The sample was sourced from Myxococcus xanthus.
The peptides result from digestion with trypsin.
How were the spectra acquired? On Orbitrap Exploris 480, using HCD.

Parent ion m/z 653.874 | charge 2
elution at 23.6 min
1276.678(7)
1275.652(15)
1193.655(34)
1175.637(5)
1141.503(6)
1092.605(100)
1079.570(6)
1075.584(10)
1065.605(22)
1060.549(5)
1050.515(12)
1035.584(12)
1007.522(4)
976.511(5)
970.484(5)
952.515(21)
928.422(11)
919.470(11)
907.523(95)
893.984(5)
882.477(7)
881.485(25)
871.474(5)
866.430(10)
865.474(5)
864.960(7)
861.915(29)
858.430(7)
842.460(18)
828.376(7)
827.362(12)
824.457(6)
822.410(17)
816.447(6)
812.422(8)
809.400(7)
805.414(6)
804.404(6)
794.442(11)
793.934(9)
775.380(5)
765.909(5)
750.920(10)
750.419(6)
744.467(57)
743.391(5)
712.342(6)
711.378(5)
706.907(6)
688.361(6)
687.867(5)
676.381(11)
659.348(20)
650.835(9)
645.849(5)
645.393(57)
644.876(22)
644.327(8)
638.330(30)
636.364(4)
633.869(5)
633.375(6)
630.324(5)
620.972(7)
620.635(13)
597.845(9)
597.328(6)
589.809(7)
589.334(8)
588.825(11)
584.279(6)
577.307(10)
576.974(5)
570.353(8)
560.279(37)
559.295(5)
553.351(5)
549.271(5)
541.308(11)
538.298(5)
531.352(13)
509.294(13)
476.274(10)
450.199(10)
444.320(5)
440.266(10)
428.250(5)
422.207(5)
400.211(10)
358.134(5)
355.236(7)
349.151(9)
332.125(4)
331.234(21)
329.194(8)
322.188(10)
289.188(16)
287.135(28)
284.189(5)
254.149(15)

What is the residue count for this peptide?
The peptide has 12 residues.

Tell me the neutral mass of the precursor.
1305.733 Da. Working: subtract the proton mass 1.00728 from the m/z, then multiply by 2.

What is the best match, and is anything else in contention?
ITGQYVNSILAK
Probability: 99%
Alternatives: none

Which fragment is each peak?
mz,ion
254.15,b3-18
287.14,internal-TGQ
331.23,y3
349.15,internal-GQY
428.25,internal-NSIL
444.32,y4
450.20,internal-TGQY
509.29,y9-18^2
531.35,y5
538.30,y10-17^2
588.83,y11-17^2
597.33,y11^2
644.88,precursor-18^2
645.39,y6
744.47,y7
907.52,y8
976.51,b9
1035.58,y9
1075.58,y10-17
1092.61,y10
1175.64,y11-18
1193.66,y11

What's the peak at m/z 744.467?
m/z: 744.467 | Ion: y7 | Description: the last 7 residues (VNSILAK), charge 1+

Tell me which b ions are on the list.
b9.